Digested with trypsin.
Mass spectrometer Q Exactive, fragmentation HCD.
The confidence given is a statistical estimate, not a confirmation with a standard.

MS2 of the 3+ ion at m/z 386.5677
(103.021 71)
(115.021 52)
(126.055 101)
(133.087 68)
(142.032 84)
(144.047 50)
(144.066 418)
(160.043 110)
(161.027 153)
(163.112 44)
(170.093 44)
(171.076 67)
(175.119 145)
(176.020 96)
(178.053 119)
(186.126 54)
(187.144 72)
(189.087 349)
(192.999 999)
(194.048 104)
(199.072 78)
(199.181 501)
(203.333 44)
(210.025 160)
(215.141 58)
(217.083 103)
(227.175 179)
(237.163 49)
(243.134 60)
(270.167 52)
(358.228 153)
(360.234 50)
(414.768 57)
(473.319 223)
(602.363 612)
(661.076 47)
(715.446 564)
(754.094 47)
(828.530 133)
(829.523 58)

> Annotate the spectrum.
175.119 y1 +R | 602.363 y5 | 715.446 y6 +I | 358.228 y6^2+ | 828.530 y7 +I | 414.768 y7^2+ | 217.083 b2 +SE | 199.072 b2-H2O | 189.087 a2

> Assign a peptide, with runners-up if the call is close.
1. SELIIKDALR - 0.99